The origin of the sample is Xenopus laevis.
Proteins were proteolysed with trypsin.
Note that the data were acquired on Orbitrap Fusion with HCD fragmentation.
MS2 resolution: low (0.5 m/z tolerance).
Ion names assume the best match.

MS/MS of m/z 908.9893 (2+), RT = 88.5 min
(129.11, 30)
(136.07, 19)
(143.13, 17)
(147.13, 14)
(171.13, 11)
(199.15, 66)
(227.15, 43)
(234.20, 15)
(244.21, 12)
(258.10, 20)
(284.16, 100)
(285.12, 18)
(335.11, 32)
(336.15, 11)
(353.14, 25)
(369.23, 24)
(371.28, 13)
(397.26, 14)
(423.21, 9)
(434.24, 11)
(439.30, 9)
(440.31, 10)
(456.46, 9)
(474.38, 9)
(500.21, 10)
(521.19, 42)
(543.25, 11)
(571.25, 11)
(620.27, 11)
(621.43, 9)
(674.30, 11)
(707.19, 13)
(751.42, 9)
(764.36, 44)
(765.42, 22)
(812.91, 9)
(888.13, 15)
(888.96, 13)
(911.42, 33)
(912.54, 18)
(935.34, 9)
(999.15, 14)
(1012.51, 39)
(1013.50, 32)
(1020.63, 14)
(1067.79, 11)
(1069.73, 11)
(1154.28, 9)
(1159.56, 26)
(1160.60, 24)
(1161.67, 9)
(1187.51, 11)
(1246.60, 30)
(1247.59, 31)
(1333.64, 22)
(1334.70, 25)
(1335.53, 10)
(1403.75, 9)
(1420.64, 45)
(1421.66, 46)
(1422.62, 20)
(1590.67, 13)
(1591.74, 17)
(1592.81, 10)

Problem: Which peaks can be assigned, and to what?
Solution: 147.13 is y1 +K, 234.20 is y2 +S, 335.11 is y3 +T, 434.24 is y4 +V, 521.19 is y5 +S, 620.27 is y6 +V, 764.36 is y8 +GS, 911.42 is y9 +F, 1012.51 is y10 +T, 1159.56 is y11 +F, 1246.60 is y12 +S, 1333.64 is y13 +S, 1420.64 is y14 +S, 1590.67 is y16 +GL, 227.15 is b2 +IL, 284.16 is b3 +G, 397.26 is b4 +L, 571.25 is b6 +SS, 129.11 is y1-H2O, 199.15 is a2, 369.23 is a4, 543.25 is a6, 765.42 is y8 13C, 912.54 is y9 13C, 1013.50 is y10 13C, 1421.66 is y14 13C

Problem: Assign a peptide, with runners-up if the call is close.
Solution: ILGLSSSFTFGSVSVTSK (confidence 99%)

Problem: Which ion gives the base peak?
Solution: The peak at m/z 284.16 is the ion b3, which here means the first 3 residues (ILG), charge 1+.

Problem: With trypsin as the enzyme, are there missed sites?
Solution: None present.